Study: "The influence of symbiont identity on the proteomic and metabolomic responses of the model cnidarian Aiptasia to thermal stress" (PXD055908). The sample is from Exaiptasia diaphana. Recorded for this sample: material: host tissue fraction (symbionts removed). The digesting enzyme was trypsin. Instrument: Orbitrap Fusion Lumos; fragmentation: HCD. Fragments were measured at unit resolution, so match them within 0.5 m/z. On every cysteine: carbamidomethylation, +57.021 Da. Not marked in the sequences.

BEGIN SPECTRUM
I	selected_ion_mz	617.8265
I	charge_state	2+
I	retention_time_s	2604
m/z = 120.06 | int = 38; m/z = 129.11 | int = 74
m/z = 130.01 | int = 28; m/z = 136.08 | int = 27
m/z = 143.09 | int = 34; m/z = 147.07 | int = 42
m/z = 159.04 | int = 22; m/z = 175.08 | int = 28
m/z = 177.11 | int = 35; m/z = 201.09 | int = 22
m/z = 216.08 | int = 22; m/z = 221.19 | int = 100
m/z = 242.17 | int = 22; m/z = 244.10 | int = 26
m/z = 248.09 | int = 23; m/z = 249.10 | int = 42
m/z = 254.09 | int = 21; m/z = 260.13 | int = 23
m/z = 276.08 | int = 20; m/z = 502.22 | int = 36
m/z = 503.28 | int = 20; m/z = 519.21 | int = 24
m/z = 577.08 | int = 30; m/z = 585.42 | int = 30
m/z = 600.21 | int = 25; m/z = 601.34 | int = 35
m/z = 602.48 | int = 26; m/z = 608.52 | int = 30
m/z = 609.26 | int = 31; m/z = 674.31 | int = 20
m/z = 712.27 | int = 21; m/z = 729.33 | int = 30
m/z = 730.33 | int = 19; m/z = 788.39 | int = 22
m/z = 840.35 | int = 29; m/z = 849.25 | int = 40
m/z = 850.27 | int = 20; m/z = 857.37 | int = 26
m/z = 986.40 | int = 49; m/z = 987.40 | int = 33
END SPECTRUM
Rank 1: TFEQQVNQLK
Chance of being right: 0.99
Close rivals: none close
Modifications: none
Mass error: +2.5 ppm
Backbone bonds with an ion: 7 of 9
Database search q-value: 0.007
From protein: Uncharacterized protein (A0A913XJ28)
Residues: 339-348
Organism: Exaiptasia diaphana
Measured neutral mass: 1233.638 Da
Stretches of unproven order: T1-F2, N7-Q8
Assigned peaks: y1 = 147.07, y2 = 260.13, y4 = 502.22, y5 = 601.34, y6 = 729.33, y7 = 857.37, y8 = 986.40, b2 = 249.10, y1-H2O = 129.11, y2-H2O = 242.17, y6-NH3 = 712.27, y7-NH3 = 840.35, a2 = 221.19, F immonium = 120.06, y8 13C = 987.40